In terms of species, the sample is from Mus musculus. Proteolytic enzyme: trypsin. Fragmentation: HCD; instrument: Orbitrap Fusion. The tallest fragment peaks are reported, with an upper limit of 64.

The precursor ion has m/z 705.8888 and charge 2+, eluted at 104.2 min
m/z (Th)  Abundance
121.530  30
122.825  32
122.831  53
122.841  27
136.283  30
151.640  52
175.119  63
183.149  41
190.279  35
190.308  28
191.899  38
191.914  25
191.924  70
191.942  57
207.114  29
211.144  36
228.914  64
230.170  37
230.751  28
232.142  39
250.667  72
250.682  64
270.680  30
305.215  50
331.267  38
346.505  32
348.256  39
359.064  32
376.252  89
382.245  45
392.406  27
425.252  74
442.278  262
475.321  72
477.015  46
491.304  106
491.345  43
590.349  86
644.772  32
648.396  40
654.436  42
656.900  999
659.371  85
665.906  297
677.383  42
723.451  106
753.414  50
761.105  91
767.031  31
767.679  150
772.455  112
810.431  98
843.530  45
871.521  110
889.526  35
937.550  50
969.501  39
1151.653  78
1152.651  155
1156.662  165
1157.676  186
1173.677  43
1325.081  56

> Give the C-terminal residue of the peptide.
Arginine [R].

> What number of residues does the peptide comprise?
Residues: 10.

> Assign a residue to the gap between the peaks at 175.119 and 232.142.
Here the gap is 57.023, a match for glycine (G) with its residue mass of 57.021.

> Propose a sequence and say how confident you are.
- [TMTpro]-AVDS[Phospho]LVPIGR, probability 0.99

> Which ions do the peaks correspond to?
m/z 175.12: y1
m/z 183.15: internal-PI-CO
m/z 211.14: internal-PI
m/z 232.14: y2
m/z 305.22: tag ion
m/z 348.26: a1
m/z 376.25: b1
m/z 425.25: y4-NH3
m/z 442.28: y4
m/z 475.32: b2
m/z 590.35: b3
m/z 654.44: y6
m/z 656.90: precursor-H3PO4++
m/z 659.37: b4-H3PO4
m/z 723.45: y7-H3PO4
m/z 772.46: b5-H3PO4
m/z 871.52: b6-H3PO4
m/z 937.55: y9-H3PO4
m/z 969.50: b6

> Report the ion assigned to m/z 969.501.
m/z 969.501 is assigned as b6, that is, the first 6 residues (AVDSLV), charge 1+.